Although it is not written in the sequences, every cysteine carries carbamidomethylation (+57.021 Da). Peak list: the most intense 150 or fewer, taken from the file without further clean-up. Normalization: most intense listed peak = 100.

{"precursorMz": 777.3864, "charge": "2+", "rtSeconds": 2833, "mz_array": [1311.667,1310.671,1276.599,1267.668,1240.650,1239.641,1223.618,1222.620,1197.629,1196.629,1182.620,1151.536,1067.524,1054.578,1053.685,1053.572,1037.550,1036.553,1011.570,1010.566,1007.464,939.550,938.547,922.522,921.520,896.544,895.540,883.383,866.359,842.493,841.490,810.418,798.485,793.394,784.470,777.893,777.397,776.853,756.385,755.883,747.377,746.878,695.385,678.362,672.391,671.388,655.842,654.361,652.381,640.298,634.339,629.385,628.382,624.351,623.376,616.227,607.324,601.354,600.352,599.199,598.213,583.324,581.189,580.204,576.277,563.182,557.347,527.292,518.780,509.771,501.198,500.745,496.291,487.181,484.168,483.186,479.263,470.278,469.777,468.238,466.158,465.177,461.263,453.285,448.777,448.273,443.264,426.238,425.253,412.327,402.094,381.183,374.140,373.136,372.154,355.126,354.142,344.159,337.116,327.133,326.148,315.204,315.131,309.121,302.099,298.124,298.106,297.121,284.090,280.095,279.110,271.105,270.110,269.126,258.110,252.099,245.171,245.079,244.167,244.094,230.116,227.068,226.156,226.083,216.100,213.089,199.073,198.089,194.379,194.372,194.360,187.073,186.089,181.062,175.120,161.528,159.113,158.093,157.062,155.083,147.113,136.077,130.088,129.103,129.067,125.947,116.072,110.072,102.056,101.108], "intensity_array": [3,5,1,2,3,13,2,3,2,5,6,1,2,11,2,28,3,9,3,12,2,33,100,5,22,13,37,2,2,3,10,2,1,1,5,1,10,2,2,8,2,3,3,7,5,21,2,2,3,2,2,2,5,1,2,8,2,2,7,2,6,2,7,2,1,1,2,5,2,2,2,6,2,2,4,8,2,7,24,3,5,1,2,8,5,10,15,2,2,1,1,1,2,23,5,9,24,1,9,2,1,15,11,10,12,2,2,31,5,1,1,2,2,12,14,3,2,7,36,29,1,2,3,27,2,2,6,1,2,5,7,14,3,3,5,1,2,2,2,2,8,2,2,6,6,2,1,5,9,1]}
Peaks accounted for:
147.11 → y1
244.17 → y2
315.20 → y3
443.26 → y4
600.35 → y5
671.39 → y6
784.47 → y7
841.49 → y8
938.55 → y9
469.78 → y9++
1053.57 → y10
527.29 → y10++
1182.62 → y11
1239.64 → y12
1310.67 → y13
655.84 → y13++
244.09 → b2
315.13 → b3
372.15 → b4
501.20 → b5
616.23 → b6
883.38 → b9
129.10 → y1-H2O
130.09 → y1-NH3
226.16 → y2-H2O
425.25 → y4-H2O
426.24 → y4-NH3
583.32 → y5-NH3
654.36 → y6-NH3
921.52 → y9-NH3
461.26 → y9-NH3++
1036.55 → y10-NH3
518.78 → y10-NH3++
1222.62 → y12-NH3
226.08 → b2-H2O
227.07 → b2-NH3
297.12 → b3-H2O
298.11 → b3-NH3
354.14 → b4-H2O
355.13 → b4-NH3
483.19 → b5-H2O
484.17 → b5-NH3
598.21 → b6-H2O
599.20 → b6-NH3
866.36 → b9-NH3
102.06 → a1
216.10 → a2
344.16 → a4
129.07 → internal AG
155.08 → internal PG
158.09 → internal NA-CO
186.09 → internal NA
187.07 → internal GE
213.09 → internal DP
245.08 → internal ED
258.11 → internal AGE
270.11 → internal DPG
284.09 → internal GED-H2O
302.10 → internal GED
373.14 → internal AGED
470.28 → internal LAR(+0.98)Q
496.29 → internal PGLAR(+0.98)
624.35 → internal PGLAR(+0.98)Q
101.11 → imm(K)
245.17 → y2 isotope
298.12 → b3-H2O isotope
374.14 → internal AGED isotope
601.35 → y5 isotope
672.39 → y6 isotope
842.49 → y8 isotope
922.52 → y9-NH3 isotope
939.55 → y9 isotope
1037.55 → y10-NH3 isotope
1054.58 → y10 isotope
1223.62 → y12-NH3 isotope
1240.65 → y12 isotope
1311.67 → y13 isotope
Best hit: ENAGEDPGLAR(+0.98)QAPK (prob. 75%); else ENAGEDPGLARQ(+0.98)APK (prob. 25%)
The peaks do not settle the modification site.
From protein: Dermcidin (DCD, P81605)
Measured neutral mass: 1552.758 Da

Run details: Species: Homo sapiens. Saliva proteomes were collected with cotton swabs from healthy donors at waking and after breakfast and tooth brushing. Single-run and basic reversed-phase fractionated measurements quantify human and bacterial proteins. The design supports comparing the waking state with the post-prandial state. The digest was prepared with trypsin. MS2 fragmentation method: HCD.